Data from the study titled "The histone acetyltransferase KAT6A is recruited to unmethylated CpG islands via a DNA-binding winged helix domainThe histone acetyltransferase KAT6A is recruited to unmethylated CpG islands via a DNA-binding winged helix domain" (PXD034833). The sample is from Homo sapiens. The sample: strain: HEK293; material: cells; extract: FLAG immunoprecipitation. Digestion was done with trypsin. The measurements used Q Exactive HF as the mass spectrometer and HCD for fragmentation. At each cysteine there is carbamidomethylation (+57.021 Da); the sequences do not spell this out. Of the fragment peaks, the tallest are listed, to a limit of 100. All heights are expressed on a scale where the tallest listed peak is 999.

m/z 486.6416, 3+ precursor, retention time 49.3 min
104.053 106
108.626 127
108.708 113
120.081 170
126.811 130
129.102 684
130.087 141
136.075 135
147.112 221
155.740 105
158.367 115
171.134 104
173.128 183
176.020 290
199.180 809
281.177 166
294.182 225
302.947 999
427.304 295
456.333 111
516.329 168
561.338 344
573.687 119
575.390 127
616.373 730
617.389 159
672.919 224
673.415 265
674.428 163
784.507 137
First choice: IIAEKTKIPAVFK
Reliability: 0.99
Mods: none
Precursor error: +0.8 ppm
Matched intensity: 58%
Cleavages seen: 7 of 12
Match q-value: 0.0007
Taxon: Bos taurus
Measured neutral mass: 1456.903 Da
Stretches of unproven order: A3-E4, K5-K7, P9-V11
Peak annotations:
mz,ion
199.180,a2
616.373,y11(2+)
129.102,y1-H2O
561.338,y5
673.415,y12(2+) isotope
294.182,y2
672.919,y12(2+)
147.112,y1
120.081,immonium F
516.329,y9(2+)
281.177,y5(2+)
674.428,y6
130.087,y1-NH3
784.507,b7